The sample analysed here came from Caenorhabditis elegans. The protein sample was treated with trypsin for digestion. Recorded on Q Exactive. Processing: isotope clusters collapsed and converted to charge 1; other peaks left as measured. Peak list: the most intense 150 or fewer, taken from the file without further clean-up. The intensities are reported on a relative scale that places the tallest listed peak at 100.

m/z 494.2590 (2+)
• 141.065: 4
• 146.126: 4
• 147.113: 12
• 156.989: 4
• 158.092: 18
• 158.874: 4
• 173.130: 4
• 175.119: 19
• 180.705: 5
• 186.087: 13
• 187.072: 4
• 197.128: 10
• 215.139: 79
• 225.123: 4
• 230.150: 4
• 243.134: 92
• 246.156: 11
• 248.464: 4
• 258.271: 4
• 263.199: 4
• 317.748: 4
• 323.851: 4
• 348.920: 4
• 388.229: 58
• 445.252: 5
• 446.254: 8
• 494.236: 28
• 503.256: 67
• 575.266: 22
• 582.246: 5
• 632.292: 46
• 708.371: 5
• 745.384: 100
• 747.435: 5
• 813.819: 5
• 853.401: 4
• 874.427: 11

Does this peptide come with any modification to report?
Yes: deamidation on N5.

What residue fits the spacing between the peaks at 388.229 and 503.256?
Peak-to-peak difference 115.027; matches asparagine (N) with deamidation, residue mass 115.027.

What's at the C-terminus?
R, that is, arginine.

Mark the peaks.
y1-NH3 (158.092); y1 (175.119); internal N(+0.98)A (187.072); a2 (215.139); b2-H2O (225.123); b2 (243.134); y2 (246.156); y4 (388.229); y5 (503.256); y6 (632.292); y7 (745.384); y8 (874.427)

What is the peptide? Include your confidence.
IELEN(+0.98)AAAR, 0.99

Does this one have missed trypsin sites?
None.